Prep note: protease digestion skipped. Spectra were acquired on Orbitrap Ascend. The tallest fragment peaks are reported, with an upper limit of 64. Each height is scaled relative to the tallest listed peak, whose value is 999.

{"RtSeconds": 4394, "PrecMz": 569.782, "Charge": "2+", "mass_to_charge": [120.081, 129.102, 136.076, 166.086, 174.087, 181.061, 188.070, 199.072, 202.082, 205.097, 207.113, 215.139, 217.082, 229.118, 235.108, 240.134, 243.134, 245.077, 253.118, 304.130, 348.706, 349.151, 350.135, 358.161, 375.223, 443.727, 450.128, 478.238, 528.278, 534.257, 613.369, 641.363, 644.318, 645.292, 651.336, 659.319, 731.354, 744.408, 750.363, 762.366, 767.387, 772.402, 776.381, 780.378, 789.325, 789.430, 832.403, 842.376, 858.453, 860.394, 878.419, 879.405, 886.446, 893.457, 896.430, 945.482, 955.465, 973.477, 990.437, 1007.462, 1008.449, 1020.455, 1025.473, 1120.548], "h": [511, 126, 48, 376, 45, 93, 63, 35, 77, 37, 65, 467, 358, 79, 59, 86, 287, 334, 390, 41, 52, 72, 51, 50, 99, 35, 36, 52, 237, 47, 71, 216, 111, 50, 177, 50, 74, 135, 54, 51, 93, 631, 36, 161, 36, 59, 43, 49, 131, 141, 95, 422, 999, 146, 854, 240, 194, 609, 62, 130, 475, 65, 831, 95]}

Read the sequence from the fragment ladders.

The precursor at m/z 569.782, charge 2+, has a neutral mass of 1137.549 Da.

y series, read from the C-terminus, starting from water plus a proton (19.018):
y1 166.086: +147.068 = F
y2 253.118: +87.032 = S
y? 767.387: +514.269 = an unassigned stretch
y? 896.430: +129.043 = E
y? 1025.473: +129.043 = E
From the last y ion to the whole peptide (MH+): 113.08 = L/I

Starting from a proton (1.007), the b series reads from the N-terminus:
b2 243.134: +242.127 = possibly E + L/I, or K + N (order not shown)
b4 528.278: +285.144 = possibly E + R, or V + W (order not shown)
b5 641.363: +113.085 = L/I
b6 772.402: +131.039 = M
b7 886.446: +114.044 = N
b8 973.477: +87.031 = S
Interval from the last b ion to the full peptide (MH+ less H2O): 147.07 = F

Between the cleavages of b 528.278 and y 767.387, by the precursor mass: 156.10 = R

This spectrum was matched to IEERIMNSF, which has a computed mass of 1137.549 Da. The mass differences alone cannot distinguish L from I.

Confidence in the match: secure
Peak annotations:
ion	m/z
F immonium	120.081
y(1)	166.086
NS-CO internal	174.087
NS internal	202.082
a(2)	215.139
y(2)-H2O	235.108
b(2)	243.134
y(2)	253.118
y(3)-H2O	349.151
y(3)-NH3	350.135
b(7)²⁺	443.727
b(8)-H2O²⁺	478.238
b(4)	528.278
a(5)	613.369
b(5)	641.363
a(6)	744.408
y(6)-NH3	750.363
y(6)	767.387
b(6)	772.402
a(7)	858.453
y(7)-H2O	878.419
y(7)-NH3	879.405
b(7)	886.446
y(7)	896.430
a(8)	945.482
b(8)-H2O	955.465
b(8)	973.477
y(8)-H2O	1007.462
y(8)-NH3	1008.449
y(8)	1025.473